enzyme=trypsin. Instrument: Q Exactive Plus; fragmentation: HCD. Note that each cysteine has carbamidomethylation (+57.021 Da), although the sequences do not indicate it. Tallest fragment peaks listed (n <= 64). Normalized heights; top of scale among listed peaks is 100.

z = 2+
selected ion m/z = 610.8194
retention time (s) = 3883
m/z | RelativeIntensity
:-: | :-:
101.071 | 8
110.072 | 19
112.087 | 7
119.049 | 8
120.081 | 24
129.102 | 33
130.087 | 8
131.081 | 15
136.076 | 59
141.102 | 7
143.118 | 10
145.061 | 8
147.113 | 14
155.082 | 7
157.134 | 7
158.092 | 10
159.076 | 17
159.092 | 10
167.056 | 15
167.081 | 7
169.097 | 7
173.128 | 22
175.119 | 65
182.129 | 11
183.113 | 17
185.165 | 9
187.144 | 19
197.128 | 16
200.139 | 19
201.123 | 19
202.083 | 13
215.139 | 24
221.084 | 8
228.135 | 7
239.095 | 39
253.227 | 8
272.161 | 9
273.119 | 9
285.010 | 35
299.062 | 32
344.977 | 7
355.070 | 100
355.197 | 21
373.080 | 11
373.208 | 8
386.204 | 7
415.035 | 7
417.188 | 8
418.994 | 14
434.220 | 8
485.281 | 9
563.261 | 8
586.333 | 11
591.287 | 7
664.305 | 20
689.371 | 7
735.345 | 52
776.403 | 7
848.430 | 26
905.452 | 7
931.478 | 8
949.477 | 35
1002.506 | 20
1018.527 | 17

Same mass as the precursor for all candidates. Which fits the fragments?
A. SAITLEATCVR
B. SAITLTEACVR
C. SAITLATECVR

The answer is SAITLATECVR, option C. Ion types: b and y; matched: 8 for A, 8 for B and 10 for C.

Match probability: 99%
Ion assignments: 112.087: Imm-R-NH3 | 131.081: a2 | 158.092: y1-NH3 | 159.076: b2 | 175.119: y1 | 272.161: b3 | 355.197: b4-H2O | 373.208: b4 | 417.188: y3-NH3 | 434.220: y3 | 563.261: y4 | 664.305: y5 | 735.345: y6 | 848.430: y7 | 949.477: y8